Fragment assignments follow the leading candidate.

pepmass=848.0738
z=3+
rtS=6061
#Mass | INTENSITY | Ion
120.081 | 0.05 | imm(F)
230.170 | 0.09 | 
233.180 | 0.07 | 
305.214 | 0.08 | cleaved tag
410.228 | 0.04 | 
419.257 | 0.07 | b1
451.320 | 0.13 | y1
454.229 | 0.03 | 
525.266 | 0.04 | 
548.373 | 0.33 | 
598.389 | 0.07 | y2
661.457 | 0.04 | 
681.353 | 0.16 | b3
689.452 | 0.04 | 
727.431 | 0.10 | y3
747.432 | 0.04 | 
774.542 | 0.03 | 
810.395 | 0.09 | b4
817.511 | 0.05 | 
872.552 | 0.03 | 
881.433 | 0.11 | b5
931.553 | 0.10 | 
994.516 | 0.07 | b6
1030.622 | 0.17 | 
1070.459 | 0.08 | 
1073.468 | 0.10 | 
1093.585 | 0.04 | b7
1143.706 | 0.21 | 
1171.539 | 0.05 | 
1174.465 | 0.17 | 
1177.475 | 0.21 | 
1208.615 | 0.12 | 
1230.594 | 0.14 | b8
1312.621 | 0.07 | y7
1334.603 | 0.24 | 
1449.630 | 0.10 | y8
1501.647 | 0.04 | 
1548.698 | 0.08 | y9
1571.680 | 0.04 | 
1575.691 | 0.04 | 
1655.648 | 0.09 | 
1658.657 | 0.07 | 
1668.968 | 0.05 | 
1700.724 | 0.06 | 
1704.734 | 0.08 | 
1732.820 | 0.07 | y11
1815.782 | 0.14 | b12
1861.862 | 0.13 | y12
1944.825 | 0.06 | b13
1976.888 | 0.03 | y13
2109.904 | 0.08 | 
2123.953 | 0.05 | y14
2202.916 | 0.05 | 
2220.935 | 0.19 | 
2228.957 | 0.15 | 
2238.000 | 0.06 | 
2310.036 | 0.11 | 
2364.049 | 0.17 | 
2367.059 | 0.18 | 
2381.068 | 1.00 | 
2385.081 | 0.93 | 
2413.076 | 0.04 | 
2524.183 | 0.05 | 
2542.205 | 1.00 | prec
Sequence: (tmtpro)-NFDEALVDYFC(cam)DEFK(tmtpro) + a sodium ion in place of a proton (+21.982 Da) (site open)
Posterior probability: 0.90
Could also be: n/a
Measured neutral mass: 2541.200 Da

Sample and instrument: The biological material was derived from Rattus norvegicus. Conditions of this sample: material: hippocampus; time: aged (70 weeks old at start); tmt mix: ethanol gavage and water gavage rats; fraction: 20. The protein sample was treated with trypsin for digestion. Run on Q Exactive HF.